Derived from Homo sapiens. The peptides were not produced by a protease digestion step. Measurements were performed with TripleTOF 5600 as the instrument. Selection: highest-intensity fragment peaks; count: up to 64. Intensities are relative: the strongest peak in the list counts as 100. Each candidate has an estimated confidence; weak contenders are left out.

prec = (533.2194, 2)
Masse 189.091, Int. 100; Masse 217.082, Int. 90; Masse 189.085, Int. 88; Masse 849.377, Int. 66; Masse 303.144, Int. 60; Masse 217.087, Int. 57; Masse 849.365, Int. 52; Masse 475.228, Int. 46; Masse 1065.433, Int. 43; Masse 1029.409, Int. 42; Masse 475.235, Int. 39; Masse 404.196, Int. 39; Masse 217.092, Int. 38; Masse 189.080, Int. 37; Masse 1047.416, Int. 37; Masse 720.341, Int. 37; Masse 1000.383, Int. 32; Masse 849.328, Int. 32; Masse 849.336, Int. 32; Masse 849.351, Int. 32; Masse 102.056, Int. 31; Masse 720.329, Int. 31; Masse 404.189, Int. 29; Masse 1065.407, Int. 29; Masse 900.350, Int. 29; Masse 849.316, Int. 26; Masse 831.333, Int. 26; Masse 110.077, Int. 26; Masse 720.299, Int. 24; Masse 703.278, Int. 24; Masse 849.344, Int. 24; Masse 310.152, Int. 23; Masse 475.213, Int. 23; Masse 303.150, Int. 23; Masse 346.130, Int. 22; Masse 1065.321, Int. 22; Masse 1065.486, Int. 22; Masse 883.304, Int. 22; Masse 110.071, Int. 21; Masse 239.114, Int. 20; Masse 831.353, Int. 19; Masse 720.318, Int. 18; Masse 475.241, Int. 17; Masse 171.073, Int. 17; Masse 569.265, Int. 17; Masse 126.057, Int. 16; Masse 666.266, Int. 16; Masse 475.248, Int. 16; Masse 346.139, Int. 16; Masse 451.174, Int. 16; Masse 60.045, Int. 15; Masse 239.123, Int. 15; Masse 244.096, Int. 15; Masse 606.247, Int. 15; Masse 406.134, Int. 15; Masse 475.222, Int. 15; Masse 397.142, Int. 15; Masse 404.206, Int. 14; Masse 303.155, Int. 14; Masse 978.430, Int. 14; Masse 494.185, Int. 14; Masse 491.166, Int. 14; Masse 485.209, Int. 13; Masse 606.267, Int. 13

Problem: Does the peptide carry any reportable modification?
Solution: Negative.

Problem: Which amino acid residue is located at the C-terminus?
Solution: Phenylalanine [F].

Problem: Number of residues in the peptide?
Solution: A total of 9 residues.

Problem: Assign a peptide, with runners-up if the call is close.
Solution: SEENMATHF - 0.99

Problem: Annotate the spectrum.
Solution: 60.05 (a1+); 102.06 (imm E); 110.07 (imm H); 189.09 (a2+); 217.08 (b2+); 303.14 (y2+); 310.15 (ATH internal); 346.13 (b3+); 404.20 (y3+); 475.23 (y4+); 606.27 (y5+); 703.28 (y6-NH3+); 720.32 (y6+); 831.35 (y7-H2O+); 849.35 (y7+); 900.35 (b8+); 1065.43 (p+)

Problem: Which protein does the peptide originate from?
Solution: Host cell factor C1 regulator 1 (HCFC1R1, Q9NWW0), residues 60 to 68.